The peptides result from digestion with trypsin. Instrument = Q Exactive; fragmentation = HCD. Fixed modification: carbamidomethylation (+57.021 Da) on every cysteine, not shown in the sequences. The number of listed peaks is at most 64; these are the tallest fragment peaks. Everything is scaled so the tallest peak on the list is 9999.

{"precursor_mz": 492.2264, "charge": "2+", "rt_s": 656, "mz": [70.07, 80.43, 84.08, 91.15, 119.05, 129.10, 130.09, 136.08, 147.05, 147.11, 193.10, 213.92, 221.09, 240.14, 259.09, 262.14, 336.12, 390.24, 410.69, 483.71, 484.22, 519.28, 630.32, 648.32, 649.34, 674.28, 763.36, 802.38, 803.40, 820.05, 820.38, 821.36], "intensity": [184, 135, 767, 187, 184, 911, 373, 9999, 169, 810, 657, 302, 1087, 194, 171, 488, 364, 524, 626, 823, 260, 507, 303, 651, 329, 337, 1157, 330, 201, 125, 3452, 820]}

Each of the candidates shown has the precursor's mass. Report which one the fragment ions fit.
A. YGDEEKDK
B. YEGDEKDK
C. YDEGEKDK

Answer: A (YGDEEKDK). Tally of matched b and y ions: 10 for A, 6 for B and 6 for C.

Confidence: 99%
Annotated peaks:
136.08	imm(Y)
820.38	y7
763.36	y6
221.09	b2
129.10	y1-H2O
483.71	precursor-NH3(2+)
147.11	y1
84.08	imm(K-NH3)
193.10	a2
648.32	y5
410.69	y7(2+)
390.24	y3
519.28	y4
262.14	y2
130.09	y1-NH3
336.12	b3
802.38	y7-H2O
630.32	y5-H2O
259.09	int EE